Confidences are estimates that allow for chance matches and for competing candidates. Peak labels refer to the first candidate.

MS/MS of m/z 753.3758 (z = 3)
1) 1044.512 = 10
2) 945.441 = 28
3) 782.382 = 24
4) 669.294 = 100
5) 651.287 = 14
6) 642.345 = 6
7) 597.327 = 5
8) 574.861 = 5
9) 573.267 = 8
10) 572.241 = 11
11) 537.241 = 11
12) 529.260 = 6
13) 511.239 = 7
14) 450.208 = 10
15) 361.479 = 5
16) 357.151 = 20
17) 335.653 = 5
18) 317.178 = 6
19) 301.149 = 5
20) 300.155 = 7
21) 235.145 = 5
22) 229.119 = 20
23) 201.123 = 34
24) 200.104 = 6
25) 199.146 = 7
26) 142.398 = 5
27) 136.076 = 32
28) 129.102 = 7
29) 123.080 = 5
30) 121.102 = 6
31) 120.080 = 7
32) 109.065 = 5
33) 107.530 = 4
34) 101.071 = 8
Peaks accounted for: 357.151 y4 | 572.241 y6 +SQ | 669.294 y7 +P | 782.382 y8 +L | 945.441 y9 +Y | 1044.512 y10 +V | 229.119 b2 +DI | 300.155 b3 +A | 529.260 b5 +QT | 642.345 b6 +L | 651.287 y7-H2O | 201.123 a2 | 199.146 internal VV | 200.104 internal AQ | 301.149 internal AQT | 450.208 internal PSQH | 537.241 internal PSQHS | 101.071 imm(Q) | 136.076 imm(Y)
Best match: DIAQTLANSSNVVYLPSQHSGG
Match confidence: 0.90
Other possibilities: n/a
Calculated mass: 2257.0975 Da; Mass error: +3.6 ppm; Explained intensity: 81%; Bond coverage: 10 of 21; Organism: Saccharomyces cerevisiae; Observed mass: 2257.106 Da; Specificity: one end was not made by the enzyme; Residues the ladder does not order: D1-I2, Q4-T5, A7-V12, S17-Q18, H19-G22

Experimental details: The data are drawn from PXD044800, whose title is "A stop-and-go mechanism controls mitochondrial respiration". Sample species: Saccharomyces cerevisiae. The sample: material: mitochondria. Proteins were subjected to digestion with trypsin. Source instrument: Orbitrap Exploris 480.